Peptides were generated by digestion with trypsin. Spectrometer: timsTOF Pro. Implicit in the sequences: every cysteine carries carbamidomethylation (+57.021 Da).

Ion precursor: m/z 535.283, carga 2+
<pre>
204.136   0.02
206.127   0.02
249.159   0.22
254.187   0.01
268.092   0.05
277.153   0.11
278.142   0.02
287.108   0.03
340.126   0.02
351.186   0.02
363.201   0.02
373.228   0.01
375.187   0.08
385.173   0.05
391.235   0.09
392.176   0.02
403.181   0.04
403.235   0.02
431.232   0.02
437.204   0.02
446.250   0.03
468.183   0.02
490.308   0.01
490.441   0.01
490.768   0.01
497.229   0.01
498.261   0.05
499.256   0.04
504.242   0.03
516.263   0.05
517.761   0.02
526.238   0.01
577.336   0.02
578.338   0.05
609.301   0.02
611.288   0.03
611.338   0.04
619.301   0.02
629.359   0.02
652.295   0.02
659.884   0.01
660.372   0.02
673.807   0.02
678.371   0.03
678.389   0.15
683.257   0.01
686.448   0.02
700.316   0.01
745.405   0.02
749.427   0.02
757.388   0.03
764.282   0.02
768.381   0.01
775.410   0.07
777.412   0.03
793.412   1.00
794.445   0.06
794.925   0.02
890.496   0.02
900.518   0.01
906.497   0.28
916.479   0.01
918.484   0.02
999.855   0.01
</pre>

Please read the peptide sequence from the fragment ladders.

Taking the precursor at m/z 535.283 with its charge of 2+, we get a neutral mass of 1068.551 Da.

y ions, from the C-terminus, starting at water plus a proton (19.018):
y? 391.235: +372.217 = a gap that this step does not resolve
y? 490.308: +99.073 = V
y? 577.336: +87.028 = S
y? 678.389: +101.053 = T
y? 793.412: +115.023 = D
y? 906.497: +113.085 = L/I
How far from the last y ion to MH+? 163.06 = Y

Start at 1.007 (a proton) and follow the b series from the N-terminus:
b2 277.153: +276.146 = possibly L/I + Y
b3 392.176: +115.023 = D

Partial sequence: YLDTSV<gap 372.217>. L = Leu or Ile.

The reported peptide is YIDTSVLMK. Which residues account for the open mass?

LMK weighs 372.220, for the gap of 372.217.
The whole peptide comes to 1068.553 Da, against 1068.551 measured.

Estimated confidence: 99%
Ion assignments: y7 (793.412); y8 (906.497); a2 (249.159); y6 (678.389); b2 (277.153); y3 (391.235); y7-H2O (775.410); int DTSV (403.181); b3 (392.176); y5 (577.336); y6-H2O (660.372); int SVLM (431.232); y4 (490.308); y3-H2O (373.228)